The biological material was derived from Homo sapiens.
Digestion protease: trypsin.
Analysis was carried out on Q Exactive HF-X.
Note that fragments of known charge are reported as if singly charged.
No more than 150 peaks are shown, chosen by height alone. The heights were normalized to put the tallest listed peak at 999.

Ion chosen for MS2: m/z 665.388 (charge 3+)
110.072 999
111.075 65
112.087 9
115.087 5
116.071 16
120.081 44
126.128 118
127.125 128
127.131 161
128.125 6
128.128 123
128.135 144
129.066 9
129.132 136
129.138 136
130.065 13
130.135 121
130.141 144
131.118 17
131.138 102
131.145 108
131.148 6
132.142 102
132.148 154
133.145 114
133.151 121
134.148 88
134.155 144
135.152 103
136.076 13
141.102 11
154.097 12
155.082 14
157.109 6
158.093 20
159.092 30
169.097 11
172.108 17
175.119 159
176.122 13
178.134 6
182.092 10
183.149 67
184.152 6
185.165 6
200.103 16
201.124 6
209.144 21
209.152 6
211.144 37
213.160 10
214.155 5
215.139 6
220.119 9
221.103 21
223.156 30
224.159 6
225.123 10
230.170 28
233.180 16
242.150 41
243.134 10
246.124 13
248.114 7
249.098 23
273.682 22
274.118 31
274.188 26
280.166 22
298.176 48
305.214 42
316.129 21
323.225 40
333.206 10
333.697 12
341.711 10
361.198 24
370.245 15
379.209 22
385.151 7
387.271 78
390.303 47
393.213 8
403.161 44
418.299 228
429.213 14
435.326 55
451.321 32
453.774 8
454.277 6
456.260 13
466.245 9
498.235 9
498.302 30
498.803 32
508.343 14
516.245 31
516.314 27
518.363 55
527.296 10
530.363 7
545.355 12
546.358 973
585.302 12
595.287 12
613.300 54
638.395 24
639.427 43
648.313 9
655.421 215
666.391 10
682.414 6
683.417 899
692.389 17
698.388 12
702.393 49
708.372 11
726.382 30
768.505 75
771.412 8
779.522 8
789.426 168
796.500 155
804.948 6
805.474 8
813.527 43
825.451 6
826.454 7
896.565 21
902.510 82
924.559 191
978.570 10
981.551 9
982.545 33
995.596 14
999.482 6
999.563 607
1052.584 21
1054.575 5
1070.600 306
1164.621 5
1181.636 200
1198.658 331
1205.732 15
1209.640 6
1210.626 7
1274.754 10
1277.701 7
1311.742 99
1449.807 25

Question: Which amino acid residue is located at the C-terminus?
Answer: Arginine, R.

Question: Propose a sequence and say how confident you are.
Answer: (tmtpro)-LQHIQAPLSWELVR - very high, 99%

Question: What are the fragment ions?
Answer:
* 110.07 = immonium H
* 546.36 = b2
* 683.42 = b3
* 999.56 = y8
* 1198.66 = y10
* 1070.60 = y9
* 418.30 = b1
* 655.42 = a3
* 1181.64 = y10-NH3
* 924.56 = b5
* 789.43 = y6
* 127.13 = reporter ion
* 175.12 = y1
* 796.50 = b4
* 132.15 = reporter ion
* 130.14 = reporter ion
* 134.16 = reporter ion
* 128.14 = reporter ion
* 129.13 = reporter ion
* 129.14 = reporter ion
* 127.13 = reporter ion
* 128.13 = reporter ion
* 133.15 = reporter ion
* 130.14 = reporter ion
* 126.13 = reporter ion
* 133.15 = reporter ion
* 131.15 = reporter ion
* 135.15 = reporter ion
* 132.14 = reporter ion
* 131.14 = reporter ion
* 1311.74 = y11
* 134.15 = reporter ion
* 902.51 = y7
* 387.27 = y3
* 768.51 = a4
* 183.15 = internal-PL-CO
* 111.08 = immonium H+i
* 518.36 = a2
* 613.30 = internal-PLSWE
* 702.39 = y5
* 298.18 = internal-PLS
* 390.30 = a1
* 403.16 = internal-SWE
* 305.21 = intact tag
* 242.15 = internal-IQ
* 211.14 = internal-PL
* 982.55 = y8-NH3
* 498.80 = b6(2+)+i
* 274.12 = internal-SW
* 516.25 = internal-LSWE
* 498.30 = b6(2+)
* 726.38 = internal-PLSWEL
* 159.09 = immonium W
* 516.31 = y4
* 274.19 = y2
* 280.17 = internal-PLS-H2O
* 379.21 = internal-QHI
* 896.57 = a5
* 316.13 = internal-WE
* 1052.58 = y9-H2O
* 158.09 = y1-NH3
* 172.11 = internal-QA-CO
* 200.10 = internal-QA
* 370.25 = y3-NH3
* 1205.73 = b8
* 995.60 = b6
* 429.21 = internal-WEL
* 176.12 = y1+i
* 246.12 = internal-SW-CO
* 333.70 = b3-NH3(2+)
* 169.10 = internal-AP
* 141.10 = internal-AP-CO
* 225.12 = internal-EL-H2O
* 1274.75 = b9-H2O
* 333.21 = b3-H2O(2+)
* 243.13 = internal-EL
* 978.57 = b6-NH3
* 527.30 = y9-NH3(2+)
* 213.16 = internal-LV
* 112.09 = immonium R-NH3
* 981.55 = y8-H2O
* 453.77 = b5-H2O(2+)
* 771.41 = y6-H2O
* 385.15 = internal-SWE-H2O
* 184.15 = internal-PL-CO+i
* 201.12 = internal-LS
* 157.11 = y1-H2O
* 185.17 = internal-LV-CO
* 131.15 = reporter ion
* 215.14 = internal-EL-CO
* 128.13 = reporter ion
* 454.28 = b5-H2O(2+)+i
* 214.16 = internal-IQ-CO

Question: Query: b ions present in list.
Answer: b1, b2, b3, b4, b5, b6 and b8.